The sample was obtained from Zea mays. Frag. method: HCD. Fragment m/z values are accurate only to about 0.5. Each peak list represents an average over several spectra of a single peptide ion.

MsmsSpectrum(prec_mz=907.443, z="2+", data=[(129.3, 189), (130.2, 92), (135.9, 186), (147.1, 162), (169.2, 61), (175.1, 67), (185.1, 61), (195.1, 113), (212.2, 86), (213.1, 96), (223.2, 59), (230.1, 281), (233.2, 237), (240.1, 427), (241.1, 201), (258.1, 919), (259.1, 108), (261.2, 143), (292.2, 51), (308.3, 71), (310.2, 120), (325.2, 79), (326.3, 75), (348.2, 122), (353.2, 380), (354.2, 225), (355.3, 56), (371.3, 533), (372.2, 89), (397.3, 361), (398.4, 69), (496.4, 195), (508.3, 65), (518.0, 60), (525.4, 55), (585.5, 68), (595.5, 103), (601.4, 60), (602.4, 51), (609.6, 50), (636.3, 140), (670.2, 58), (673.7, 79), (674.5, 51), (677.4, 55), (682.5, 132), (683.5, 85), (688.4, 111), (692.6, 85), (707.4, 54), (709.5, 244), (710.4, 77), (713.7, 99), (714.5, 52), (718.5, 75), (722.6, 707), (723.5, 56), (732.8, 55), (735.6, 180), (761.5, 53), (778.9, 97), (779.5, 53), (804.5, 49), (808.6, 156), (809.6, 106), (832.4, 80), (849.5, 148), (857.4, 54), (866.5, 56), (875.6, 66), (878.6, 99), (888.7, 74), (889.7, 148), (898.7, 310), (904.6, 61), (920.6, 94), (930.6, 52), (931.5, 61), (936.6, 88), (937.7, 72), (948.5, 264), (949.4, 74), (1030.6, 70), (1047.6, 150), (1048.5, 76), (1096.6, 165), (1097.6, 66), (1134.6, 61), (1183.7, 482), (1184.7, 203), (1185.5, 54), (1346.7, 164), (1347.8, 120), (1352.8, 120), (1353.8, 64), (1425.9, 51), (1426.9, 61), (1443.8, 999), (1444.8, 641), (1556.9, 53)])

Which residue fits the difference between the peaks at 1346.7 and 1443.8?
Gap: 97.1 | Match: proline (P) | Residue mass: 97.1

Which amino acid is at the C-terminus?
Residue: lysine (K).

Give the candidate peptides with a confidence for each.
1. QEIPYSC(+57.02)QVNVVSYK (confident)

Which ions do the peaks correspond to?
147.1 y1, 230.1 a2, 240.1 b2-H2O, 258.1 b2, 292.2 y2-H2O, 310.2 y2, 353.2 b3-H2O, 371.3 b3, 372.2 b3 13C, 397.3 y3, 398.4 y3 13C, 496.4 y4, 595.5 y5, 709.5 y6, 710.4 y6 13C, 718.5 b6, 722.6 y12++, 778.9 y13++, 808.6 y7, 809.6 y7 13C, 878.6 b7, 898.7 precursor-H2O++, 936.6 y8, 1096.6 y9, 1097.6 y9 13C, 1183.7 y10, 1184.7 y10 13C, 1346.7 y11, 1347.8 y11 13C, 1443.8 y12, 1444.8 y12 13C, 1556.9 y13

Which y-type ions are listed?
y1, y2, y3, y4, y5, y6, y7, y8, y9, y10, y11, y12 and y13.

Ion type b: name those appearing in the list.
b2, b3, b6 and b7.